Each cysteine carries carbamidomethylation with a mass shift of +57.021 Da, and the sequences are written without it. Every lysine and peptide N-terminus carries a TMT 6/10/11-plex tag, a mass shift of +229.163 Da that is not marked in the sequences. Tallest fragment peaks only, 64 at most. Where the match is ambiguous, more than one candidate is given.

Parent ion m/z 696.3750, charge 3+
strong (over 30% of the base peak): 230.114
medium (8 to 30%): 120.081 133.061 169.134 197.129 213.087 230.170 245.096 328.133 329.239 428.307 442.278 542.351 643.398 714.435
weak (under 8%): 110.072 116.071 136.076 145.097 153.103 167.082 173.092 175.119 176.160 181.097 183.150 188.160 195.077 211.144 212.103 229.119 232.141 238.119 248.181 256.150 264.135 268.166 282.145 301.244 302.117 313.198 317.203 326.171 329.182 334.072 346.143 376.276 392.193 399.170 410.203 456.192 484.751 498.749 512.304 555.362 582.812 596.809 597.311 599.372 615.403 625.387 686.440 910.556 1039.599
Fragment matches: 133.061 y1+ | 230.114 y2+ | 329.182 y3+ | 329.239 b1+ | 428.307 b2+ | 542.351 b3+ | 643.398 b4+ | 714.435 b5+ | 910.556 b7+ | 1039.599 b8+ | 212.103 y2-H2O+ | 213.087 y2-NH3+ | 625.387 b4-H2O+ | 301.244 a1+ | 615.403 a4+ | 686.440 a5+ | 145.097 internal TA-CO | 169.134 internal PV-CO | 173.092 internal TA | 197.129 internal PV | 229.119 internal VE | 245.096 internal PM[+15.9949] | 268.166 internal APV | 326.171 internal PVE | 328.133 internal PM[+15.9949]T-H2O | 346.143 internal PM[+15.9949]T | 120.081 imm(F) | 230.170 intact tag
Possible peptides:
- VVNTAPVEFPM[+15.9949]TAGVVPN 95%
Modifications: oxidation on M11
Molecular formula: C91[13C]4H152N21[15N]O28S
Precursor error: +2.9 ppm
Cleavages seen: 10 of 17
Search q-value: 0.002
Termini: one end was not made by the enzyme
Order not shown by the fragments: P6-V7, F9-V15

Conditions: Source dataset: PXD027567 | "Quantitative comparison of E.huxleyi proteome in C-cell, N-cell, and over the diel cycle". This sample is of Emiliania huxleyi origin. Enzyme used for proteolysis: trypsin. Spectra were recorded on Q Exactive HF using HCD fragmentation.